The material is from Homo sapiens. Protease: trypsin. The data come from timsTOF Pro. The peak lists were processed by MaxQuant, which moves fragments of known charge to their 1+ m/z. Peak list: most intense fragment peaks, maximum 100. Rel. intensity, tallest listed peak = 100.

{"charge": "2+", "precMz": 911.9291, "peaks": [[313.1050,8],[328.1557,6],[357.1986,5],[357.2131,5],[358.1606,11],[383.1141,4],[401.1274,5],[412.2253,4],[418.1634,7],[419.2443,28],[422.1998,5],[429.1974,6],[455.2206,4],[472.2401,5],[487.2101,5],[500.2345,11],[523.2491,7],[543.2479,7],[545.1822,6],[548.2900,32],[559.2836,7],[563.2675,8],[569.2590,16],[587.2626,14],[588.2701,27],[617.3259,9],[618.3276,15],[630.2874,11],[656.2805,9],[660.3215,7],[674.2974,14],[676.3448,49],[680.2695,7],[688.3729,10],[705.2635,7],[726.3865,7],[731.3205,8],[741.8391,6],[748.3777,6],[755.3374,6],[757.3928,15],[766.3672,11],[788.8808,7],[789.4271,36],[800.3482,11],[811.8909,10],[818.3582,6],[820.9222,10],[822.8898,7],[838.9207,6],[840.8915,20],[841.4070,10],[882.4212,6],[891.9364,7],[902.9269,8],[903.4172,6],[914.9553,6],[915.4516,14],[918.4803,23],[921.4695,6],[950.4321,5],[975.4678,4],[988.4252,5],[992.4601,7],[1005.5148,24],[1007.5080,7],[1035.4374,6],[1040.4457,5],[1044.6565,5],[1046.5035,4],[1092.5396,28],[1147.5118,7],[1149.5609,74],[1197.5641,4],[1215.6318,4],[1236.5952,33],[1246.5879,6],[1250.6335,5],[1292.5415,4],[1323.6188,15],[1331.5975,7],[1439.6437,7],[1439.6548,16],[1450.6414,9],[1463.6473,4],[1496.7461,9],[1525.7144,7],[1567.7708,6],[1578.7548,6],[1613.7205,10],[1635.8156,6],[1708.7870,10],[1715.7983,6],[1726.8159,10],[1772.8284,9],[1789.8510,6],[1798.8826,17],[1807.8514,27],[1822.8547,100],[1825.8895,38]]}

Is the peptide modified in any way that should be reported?
No modifications to list.

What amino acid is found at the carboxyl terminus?
Arginine (R).

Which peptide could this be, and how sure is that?
AALEDSSGSSELQEIMR
Confidence in the match: confident, 99%

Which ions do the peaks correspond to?
y3 at 419.2443, y4 at 548.2900, y5 at 676.3448, y6 at 789.4271, y7 at 918.4803, y8 at 1005.5148, y9 at 1092.5396, y10 at 1149.5609, y11 at 1236.5952, y12 at 1323.6188, y15^2+ at 840.8915, b5 at 500.2345, b6 at 587.2626, b7 at 674.2974, b8 at 731.3205, b9 at 818.3582, b12 at 1147.5118, b6-H2O at 569.2590, b7-H2O at 656.2805, b9-H2O at 800.3482, a5 at 472.2401, p-H2O^2+ at 902.9269, p-NH3^2+ at 903.4172, p at 1822.8547, int LED at 358.1606, int ALED at 429.1974